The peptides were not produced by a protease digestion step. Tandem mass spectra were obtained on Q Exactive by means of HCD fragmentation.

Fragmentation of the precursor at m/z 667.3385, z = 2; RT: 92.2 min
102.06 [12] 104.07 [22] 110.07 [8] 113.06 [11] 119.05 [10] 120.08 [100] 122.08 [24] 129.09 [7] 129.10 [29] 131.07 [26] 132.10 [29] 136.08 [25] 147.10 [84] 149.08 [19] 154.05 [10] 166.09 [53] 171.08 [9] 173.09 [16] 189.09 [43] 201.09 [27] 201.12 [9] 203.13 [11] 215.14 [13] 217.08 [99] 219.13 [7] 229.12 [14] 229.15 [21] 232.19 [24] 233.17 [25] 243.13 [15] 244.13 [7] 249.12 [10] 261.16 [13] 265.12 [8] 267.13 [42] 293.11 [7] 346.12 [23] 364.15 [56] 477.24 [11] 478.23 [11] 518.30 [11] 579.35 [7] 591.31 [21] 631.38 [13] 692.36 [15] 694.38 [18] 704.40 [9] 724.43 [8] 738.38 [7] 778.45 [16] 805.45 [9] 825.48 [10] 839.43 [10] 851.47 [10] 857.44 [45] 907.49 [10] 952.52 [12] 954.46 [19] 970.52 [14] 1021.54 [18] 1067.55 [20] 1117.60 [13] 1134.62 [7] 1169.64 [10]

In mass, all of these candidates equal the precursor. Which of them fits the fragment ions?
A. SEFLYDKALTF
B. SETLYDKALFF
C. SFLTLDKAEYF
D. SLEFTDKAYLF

Candidate A, SEFLYDKALTF.

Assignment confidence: 99%
Peak identities: y1 = 166.09 | y2 = 267.13 | y5 = 579.35 | y6 = 694.38 | y7 = 857.44 | y8 = 970.52 | y9 = 1117.60 | b2 = 217.08 | b3 = 364.15 | b4 = 477.24 | b8 = 954.46 | b9 = 1067.55 | y2-H2O = 249.12 | y7-H2O = 839.43 | y8-H2O = 952.52 | a2 = 189.09 | int. LT = 215.14 | int. FL-CO = 233.17 | int. DK = 244.13 | int. FL = 261.16 | int. YDKA = 478.23 | immonium E = 102.06 | immonium F = 120.08 | immonium Y = 136.08